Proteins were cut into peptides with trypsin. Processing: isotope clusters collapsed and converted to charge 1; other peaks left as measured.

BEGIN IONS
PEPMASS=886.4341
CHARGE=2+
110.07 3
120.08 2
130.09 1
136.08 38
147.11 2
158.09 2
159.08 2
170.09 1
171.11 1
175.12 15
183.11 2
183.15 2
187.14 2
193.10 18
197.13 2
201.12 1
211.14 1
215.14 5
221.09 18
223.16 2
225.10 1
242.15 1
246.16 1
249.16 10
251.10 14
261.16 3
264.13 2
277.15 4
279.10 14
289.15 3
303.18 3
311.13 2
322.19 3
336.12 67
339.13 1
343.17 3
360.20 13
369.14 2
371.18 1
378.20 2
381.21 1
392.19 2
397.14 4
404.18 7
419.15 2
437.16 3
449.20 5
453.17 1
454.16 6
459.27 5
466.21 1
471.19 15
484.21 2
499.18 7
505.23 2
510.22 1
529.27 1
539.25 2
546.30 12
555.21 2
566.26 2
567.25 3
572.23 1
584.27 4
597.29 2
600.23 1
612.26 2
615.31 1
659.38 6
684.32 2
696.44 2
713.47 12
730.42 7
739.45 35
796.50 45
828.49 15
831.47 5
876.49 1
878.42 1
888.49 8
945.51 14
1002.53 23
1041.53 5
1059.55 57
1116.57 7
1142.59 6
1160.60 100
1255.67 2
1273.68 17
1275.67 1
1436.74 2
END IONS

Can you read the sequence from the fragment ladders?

Neutral mass 1770.854 Da (precursor m/z 886.4341, 2+).

With water plus a proton (19.018) as the starting point, the y ladder from the C-terminus reads:
y1 175.12: +156.10 = R
y2 246.16: +71.04 = A
y3 303.18: +57.02 = G
y4 360.20: +57.02 = G
y5 459.27: +99.07 = V
y6 546.30: +87.03 = S
y7 659.38: +113.08 = L/I
y8 730.42: +71.04 = A
y9 831.47: +101.05 = T
y10 888.49: +57.02 = G
y11 945.51: +57.02 = G
y12 1002.53: +57.02 = G
y13 1059.55: +57.02 = G
y14 1160.60: +101.05 = T
y15 1273.68: +113.08 = L/I
y16 1436.74: +163.06 = Y
What remains between the final y ion and the whole peptide (MH+)? 335.12 = a gap, not read here

b series from the N-terminal end, starting value H+ (1.007):
b2 221.09: +220.08 = a mass that would fit G + Y
b3 336.12: +115.03 = D
b4 499.18: +163.06 = Y
b5 612.26: +113.08 = L/I

Combined: [gap 220.08]DYLTGGGGTALSVGGAR. These steps give only the mass of each gap. L is written for L/I.

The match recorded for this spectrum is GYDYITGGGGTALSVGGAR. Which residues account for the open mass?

GY weighs 220.085, for the gap of 220.08.
Calculated mass 1770.854 Da; observed 1770.854 Da.

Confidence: 99%
Explained peaks: 1160.60 = y_14, 336.12 = b_3, 1059.55 = y_13, 136.08 = imm Y, 1002.53 = y_12, 221.09 = b_2, 193.10 = a_2, 1273.68 = y_15, 175.12 = y_1, 471.19 = a_4, 251.10 = internal-YD-CO, 945.51 = y_11, 279.10 = internal-YD, 360.20 = y_4, 546.30 = y_6, 249.16 = internal-YI-CO, 888.49 = y_10, 730.42 = y_8, 499.18 = b_4, 659.38 = y_7, 1142.59 = y_14-H2O, 459.27 = y_5, 831.47 = y_9, 215.14 = internal-IT, 277.15 = internal-YI, 584.27 = a_5, 303.18 = y_3, 343.17 = y_4-NH3, 1255.67 = y_15-H2O, 158.09 = y_1-NH3, 1436.74 = y_16, 612.26 = b_5, 197.13 = internal-IT-H2O, 159.08 = internal-TG, 187.14 = internal-IT-CO, 183.11 = internal-LS-H2O, 378.20 = internal-YIT, 529.27 = y_6-NH3, 246.16 = y_2, 201.12 = internal-LS